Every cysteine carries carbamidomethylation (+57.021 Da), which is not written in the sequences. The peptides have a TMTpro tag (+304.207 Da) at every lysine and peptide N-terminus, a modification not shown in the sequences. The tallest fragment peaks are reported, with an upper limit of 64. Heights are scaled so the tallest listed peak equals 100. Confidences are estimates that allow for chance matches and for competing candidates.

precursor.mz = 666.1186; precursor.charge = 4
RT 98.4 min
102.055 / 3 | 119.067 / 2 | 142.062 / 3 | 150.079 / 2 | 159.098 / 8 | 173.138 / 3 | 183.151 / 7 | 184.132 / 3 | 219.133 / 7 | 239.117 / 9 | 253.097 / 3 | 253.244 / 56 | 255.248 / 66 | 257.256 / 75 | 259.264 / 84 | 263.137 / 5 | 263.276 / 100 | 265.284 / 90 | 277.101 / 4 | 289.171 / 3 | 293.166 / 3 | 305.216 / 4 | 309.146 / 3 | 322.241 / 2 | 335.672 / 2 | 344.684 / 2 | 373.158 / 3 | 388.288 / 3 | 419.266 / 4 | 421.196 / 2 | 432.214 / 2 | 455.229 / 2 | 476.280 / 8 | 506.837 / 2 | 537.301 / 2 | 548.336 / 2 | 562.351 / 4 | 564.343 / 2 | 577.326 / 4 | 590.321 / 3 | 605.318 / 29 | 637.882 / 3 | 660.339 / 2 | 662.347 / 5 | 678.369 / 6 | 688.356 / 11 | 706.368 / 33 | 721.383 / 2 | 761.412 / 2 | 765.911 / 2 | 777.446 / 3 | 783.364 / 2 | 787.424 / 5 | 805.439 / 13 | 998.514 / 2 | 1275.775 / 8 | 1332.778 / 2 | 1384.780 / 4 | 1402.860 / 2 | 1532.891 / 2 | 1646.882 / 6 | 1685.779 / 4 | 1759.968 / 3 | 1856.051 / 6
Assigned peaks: 506.837 [y3++ +KEK]; 564.343 [y4++ +D]; 637.882 [y5++ +F]; 1646.882 [y8 +DEQ]; 1759.968 [y9 +I]; 476.280 [b2 +NG]; 605.318 [b3 +E]; 706.368 [b4 +T]; 805.439 [b5 +V]; 562.351 [y2-H2O]; 688.356 [b4-H2O]; 787.424 [b5-H2O]; 577.326 [a3]; 678.369 [a4]; 777.446 [a5]; 102.055 [E immonium]; 305.216 [whole tag]
Match: NGETVPIDEQFDKEK
Match confidence: secure
Modifications: only the fixed ones
Precursor error: -1.0 ppm
Explained intensity: 18%
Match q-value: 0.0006
Precursor neutral mass: 2660.445 Da

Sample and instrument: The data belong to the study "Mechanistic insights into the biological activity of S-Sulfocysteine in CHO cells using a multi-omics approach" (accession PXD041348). Sample organism: Cricetulus griseus. Sample details: run type: fraction series; strain: CHO-K1 GS; material: cells; extract: tryptic peptides, high pH reversed-phase fraction; fraction: fraction 2. Digestion enzyme: trypsin. Source instrument: timsTOF Pro.